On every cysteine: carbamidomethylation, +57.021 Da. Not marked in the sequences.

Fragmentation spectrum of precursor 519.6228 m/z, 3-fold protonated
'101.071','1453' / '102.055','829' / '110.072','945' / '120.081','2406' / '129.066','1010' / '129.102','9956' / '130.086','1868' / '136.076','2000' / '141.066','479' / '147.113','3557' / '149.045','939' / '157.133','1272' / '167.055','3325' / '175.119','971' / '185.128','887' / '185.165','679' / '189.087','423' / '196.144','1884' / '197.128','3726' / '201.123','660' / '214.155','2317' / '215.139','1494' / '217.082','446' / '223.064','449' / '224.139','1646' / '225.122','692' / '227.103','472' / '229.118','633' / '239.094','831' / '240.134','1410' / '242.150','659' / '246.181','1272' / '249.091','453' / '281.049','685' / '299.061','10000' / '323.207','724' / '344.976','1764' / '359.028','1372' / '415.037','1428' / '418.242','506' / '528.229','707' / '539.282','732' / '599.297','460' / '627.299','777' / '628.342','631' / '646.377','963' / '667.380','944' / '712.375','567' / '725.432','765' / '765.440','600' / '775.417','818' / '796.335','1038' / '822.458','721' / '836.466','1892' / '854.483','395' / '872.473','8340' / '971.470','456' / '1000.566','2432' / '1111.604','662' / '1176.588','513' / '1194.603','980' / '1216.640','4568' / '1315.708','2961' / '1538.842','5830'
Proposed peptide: QLVSEKPETEAVVK [99%]
Error: +0.5 ppm
Bond coverage: 8 of 13
Organism: Danio rerio
Measured neutral mass: 1555.847 Da
Stretches of unproven order: Q1-L2, S4-E5, T9-V12
Fragment assignments: {"a1": 101.071, "imm E": 102.055, "y1-H2O": 129.102, "y1-NH3": 130.086, "y1": 147.113, "a2": 214.155, "b2-H2O": 224.139, "b2-NH3": 225.122, "b2": 242.150, "y2": 246.181, "b3-H2O": 323.207, "internal PETEA": 528.229, "b5-H2O": 539.282, "internal PETEAV": 627.299, "y6": 646.377, "b6-H2O": 667.380, "y7": 775.417, "y8": 872.473, "y9": 1000.566, "y10-H2O": 1111.604, "b11-H2O": 1194.603, "y11": 1216.640, "y12": 1315.708}

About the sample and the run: Species: Danio rerio. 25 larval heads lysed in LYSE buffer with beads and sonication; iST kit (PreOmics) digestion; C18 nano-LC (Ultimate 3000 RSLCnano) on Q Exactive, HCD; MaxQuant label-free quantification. Conditions of this sample: material: larval heads. Digested with trypsin. Instrument: Q Exactive. The peak lists were processed by MaxQuant, which moves fragments of known charge to their 1+ m/z.